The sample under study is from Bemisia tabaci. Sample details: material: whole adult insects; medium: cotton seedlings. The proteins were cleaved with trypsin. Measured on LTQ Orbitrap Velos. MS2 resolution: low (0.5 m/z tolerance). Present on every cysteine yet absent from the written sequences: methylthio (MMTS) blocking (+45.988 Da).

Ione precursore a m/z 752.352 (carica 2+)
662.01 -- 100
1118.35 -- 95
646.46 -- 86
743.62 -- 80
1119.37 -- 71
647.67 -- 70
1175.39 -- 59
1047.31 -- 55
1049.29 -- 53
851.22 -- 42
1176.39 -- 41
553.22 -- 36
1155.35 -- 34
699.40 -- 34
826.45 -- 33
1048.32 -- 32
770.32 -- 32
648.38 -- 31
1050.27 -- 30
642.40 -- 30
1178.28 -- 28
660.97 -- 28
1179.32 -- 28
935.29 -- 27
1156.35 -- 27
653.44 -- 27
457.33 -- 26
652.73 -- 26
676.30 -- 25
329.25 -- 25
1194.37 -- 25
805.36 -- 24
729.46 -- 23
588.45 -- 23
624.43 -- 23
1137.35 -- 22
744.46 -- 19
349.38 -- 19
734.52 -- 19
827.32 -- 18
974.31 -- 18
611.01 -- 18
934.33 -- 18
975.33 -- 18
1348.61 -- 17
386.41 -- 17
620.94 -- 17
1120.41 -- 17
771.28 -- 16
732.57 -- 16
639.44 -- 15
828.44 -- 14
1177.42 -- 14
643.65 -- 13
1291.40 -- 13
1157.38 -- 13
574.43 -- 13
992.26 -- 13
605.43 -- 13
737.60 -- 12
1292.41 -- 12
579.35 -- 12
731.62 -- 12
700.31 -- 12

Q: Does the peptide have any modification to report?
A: Modifications to report: none.

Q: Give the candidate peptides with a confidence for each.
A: VIIEGGGCSGFQYK (confidence 0.99)

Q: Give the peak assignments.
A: 642.40 is y5 | 729.46 is y6 | 935.29 is y8 | 992.26 is y9 | 1049.29 is y10 | 1178.28 is y11 | 1291.40 is y12 | 646.46 is y12(2+) | 1194.37 is b12 | 974.31 is y9-18 | 743.62 is p-18(2+) | 1050.27 is y10+i | 1292.41 is y12+i